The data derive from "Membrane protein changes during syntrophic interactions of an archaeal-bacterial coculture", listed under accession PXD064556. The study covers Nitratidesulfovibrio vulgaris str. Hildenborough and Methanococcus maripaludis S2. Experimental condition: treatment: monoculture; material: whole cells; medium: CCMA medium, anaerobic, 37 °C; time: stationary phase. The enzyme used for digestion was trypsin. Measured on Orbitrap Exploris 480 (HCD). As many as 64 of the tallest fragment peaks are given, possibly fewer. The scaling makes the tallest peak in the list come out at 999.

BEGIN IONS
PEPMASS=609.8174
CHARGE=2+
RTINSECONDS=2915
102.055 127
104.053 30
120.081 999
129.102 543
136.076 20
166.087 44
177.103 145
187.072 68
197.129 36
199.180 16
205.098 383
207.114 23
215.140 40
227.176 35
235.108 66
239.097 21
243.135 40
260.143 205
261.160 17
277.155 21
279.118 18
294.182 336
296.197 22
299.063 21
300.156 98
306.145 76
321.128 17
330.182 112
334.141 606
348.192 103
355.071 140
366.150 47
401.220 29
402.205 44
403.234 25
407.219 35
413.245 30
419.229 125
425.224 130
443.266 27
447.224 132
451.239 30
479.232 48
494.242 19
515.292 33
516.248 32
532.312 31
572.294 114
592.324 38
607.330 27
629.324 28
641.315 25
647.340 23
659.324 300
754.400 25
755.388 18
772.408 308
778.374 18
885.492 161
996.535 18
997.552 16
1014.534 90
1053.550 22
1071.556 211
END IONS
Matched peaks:
m/z 166.087: y1+ +F
m/z 294.182: y2+ +K
m/z 425.224: y3+ +M
m/z 572.294: y4+ +F
m/z 659.324: y5+ +S
m/z 772.408: y6+ +L
m/z 885.492: y7+ +I
m/z 1014.534: y8+ +E
m/z 1071.556: y9+ +G
m/z 205.098: b2+ +FG
m/z 334.141: b3+ +E
m/z 447.224: b4+ +I
m/z 647.340: b6+ +LS
m/z 1053.550: b9+ +FMK
m/z 277.155: y2-NH3+
m/z 641.315: y5-H2O+
m/z 754.400: y6-H2O+
m/z 755.388: y6-NH3+
m/z 177.103: a2+
m/z 306.145: a3+
m/z 419.229: a4+
m/z 187.072: int GE
m/z 199.180: int IL-CO
m/z 207.114: int SF-CO
m/z 215.140: int EI-CO
m/z 227.176: int IL
m/z 235.108: int SF
m/z 243.135: int EI
m/z 260.143: int MK
m/z 279.118: int FM
m/z 300.156: int GEI
m/z 330.182: int LSF-H2O
m/z 348.192: int LSF
m/z 366.150: int SFM
m/z 479.232: int LSFM
m/z 494.242: int SFMK
m/z 102.055: Imm-E
m/z 104.053: Imm-M
m/z 120.081: Imm-F
Candidate: FGEILSFMKF
Certainty: 0.99
Modified residues: none
Elemental formula: C60H87N11O14S
Calculated mass: 1217.6155 Da
Backbone bonds with an ion: 9 of 9
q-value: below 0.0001
Protein: Vanadium nitrogenase-associated related protein N (MMP0428, Q6M043)
Protein positions: 357-366
Measured neutral mass: 1217.620 Da
Order not shown by the fragments: none